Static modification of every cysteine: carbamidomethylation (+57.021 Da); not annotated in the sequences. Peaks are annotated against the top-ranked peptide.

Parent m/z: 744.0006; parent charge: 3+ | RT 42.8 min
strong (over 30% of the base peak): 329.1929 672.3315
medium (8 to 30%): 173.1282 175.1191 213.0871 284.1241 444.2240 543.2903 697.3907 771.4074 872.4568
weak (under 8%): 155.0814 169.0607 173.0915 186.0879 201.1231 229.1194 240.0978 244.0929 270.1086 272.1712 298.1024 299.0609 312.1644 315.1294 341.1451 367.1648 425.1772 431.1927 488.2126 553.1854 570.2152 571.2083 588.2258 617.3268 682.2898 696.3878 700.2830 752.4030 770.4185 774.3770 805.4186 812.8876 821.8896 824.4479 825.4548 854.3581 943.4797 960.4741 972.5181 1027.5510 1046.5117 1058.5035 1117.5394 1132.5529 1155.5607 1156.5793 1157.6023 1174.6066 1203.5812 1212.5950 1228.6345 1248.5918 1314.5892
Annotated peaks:
- 329.1929: y3
- 672.3315: y6
- 771.4074: y7
- 284.1241: int PGE
- 175.1191: y1
- 543.2903: y5
- 872.4568: y8
- 173.1282: int TV-28
- 213.0871: int PD
- 444.2240: y4
- 186.0879: b2
- 1155.5607: y11
- 943.4797: y9
- 201.1231: int TV
- 1212.5950: y12
- 270.1086: int GPD
- 570.2152: b6-18
- 588.2258: b6
- 155.0814: int PG
- 431.1927: int PGEF
- 244.0929: int NE
- 488.2126: int PGEFG
- 821.8896: y16(2+)
- 341.1451: int GPDA
- 312.1644: y3-17
- 315.1294: b3
- 812.8876: y16-18(2+)
- 298.1024: b3-17
- 169.0607: b2-17
- 173.0915: int AT
- 229.1194: int VE
- 571.2083: b6-17
- 1058.5035: y10
Top hit: ANEEGSPGEFGPDATVEVDPGR [firm]
Molecular formula: C93H140N26O38
Theoretical neutral mass: 2228.9822 Da
Precursor error: -1.0 ppm
Protein: PemK-like protein (FRAAL0833, Q0RSG1)
Location: 76-97
Order not shown by the fragments: A1-N2, E4-S6, P7-F10, P20-G21

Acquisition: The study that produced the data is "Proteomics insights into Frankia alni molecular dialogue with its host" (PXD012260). Derived from Frankia alni ACN14a. Experimental condition: strain: ACN14a. Cleaved with trypsin. Spectra from Q Exactive.